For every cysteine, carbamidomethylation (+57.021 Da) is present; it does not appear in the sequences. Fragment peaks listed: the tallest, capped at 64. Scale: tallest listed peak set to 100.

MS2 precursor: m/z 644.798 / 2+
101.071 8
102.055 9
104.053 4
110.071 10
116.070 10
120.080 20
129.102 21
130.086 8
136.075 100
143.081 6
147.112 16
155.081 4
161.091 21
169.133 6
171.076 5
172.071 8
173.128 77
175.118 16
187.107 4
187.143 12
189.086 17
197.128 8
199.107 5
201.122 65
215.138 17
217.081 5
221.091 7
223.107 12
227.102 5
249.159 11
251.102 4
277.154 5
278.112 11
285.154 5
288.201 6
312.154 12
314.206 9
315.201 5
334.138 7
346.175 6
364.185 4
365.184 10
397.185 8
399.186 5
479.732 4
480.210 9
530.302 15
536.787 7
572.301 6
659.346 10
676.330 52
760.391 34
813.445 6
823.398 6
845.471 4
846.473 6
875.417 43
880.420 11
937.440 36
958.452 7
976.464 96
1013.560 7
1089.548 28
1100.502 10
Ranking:
#1 TSYGGFPVDSMK (confidence 99%)
Modified residues: none | Chemical formula: C57H85N13O19S | Calculated monoisotopic mass: 1287.5805 Da | Explained intensity: 38% | Cleavages seen: 8 of 11 | Measured neutral mass: 1287.581 Da | Specificity: one end was not made by the enzyme | Order taken from the database: T1-S2, P7-V8, S10-M11
Peaks accounted for: {"147.11": "y1", "365.18": "y3", "480.21": "y4", "676.33": "y6", "823.40": "y7", "880.42": "y8", "937.44": "y9", "1100.50": "y10", "189.09": "b2", "129.10": "y1-H2O", "130.09": "y1-NH3", "171.08": "b2-H2O", "334.14": "b3-H2O", "161.09": "a2", "278.11": "int. YGG", "312.15": "int. PVD", "399.19": "int. PVDS", "104.05": "immonium M", "120.08": "immonium F", "136.08": "immonium Y"}

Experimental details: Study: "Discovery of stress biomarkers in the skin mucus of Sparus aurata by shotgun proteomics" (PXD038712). Sampled organism(s): Sparus aurata. Sample conditions: material: skin mucus; treatment: hypoxia. Digestion was done with trypsin. MS instrument: Q Exactive.